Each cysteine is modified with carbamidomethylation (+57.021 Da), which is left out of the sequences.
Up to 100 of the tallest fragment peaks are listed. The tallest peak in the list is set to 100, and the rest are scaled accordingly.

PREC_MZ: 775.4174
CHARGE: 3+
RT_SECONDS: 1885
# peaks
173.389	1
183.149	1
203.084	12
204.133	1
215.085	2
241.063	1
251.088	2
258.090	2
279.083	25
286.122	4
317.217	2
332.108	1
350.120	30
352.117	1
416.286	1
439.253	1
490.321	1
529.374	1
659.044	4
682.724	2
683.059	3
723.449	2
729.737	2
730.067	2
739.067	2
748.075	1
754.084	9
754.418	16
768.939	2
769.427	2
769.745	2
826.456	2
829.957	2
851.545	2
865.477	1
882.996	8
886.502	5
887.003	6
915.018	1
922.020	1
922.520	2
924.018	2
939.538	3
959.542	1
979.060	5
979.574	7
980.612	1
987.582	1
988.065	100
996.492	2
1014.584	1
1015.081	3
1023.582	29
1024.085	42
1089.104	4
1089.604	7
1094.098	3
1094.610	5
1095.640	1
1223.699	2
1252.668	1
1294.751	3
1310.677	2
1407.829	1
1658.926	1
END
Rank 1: M(+15.99)MAPILDEIAEDKKGHLVIGK (prob. 80%); MM(+15.99)APILDEIAEDKKGHLVIGK (prob. 15%)
Same sequence; the site is what is uncertain.
Protein's organism: Ferrimicrobium acidiphilum | Observed mass: 2323.230 Da
Ion assignments, taking the likeliest candidate: [(988.07, "y18++"), (1024.09, "y19++ isotope"), (350.12, "b3"), (1023.58, "y19++"), (279.08, "b2"), (754.42, "precursor-CH4SO+++ isotope"), (203.08, "int MA"), (754.08, "precursor-CH4SO+++"), (883.00, "y16++"), (1089.60, "y20++ isotope"), (979.06, "y18-H2O++"), (659.04, "y18+++"), (286.12, "b3-CH4SO"), (1089.10, "y20++"), (939.54, "y17++"), (1294.75, "y12"), (683.06, "y19+++ isotope"), (1015.08, "y19-H2O++ isotope"), (826.46, "y15++"), (317.22, "y3"), (723.45, "y7"), (769.75, "precursor-NH3+++"), (682.72, "y19+++"), (768.94, "y14++"), (215.09, "b2-CH4SO"), (851.55, "y8"), (1223.70, "y11"), (251.09, "a2"), (529.37, "y5"), (332.11, "b3-H2O"), (439.25, "int PILD"), (1014.58, "y19-H2O++"), (490.32, "y9++"), (416.29, "y4"), (1407.83, "y13"), (204.13, "y2")]

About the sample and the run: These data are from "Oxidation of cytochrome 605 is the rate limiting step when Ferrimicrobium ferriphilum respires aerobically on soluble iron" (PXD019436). The sample derives from Ferrimicrobium acidiphilum DSM 19497. Recorded for this sample: run type: fraction series; strain: DSM 19497; material: cells; fraction: basic reverse phase fraction 10. Proteolysis: trypsin. Spectra were recorded on Orbitrap Fusion using HCD fragmentation.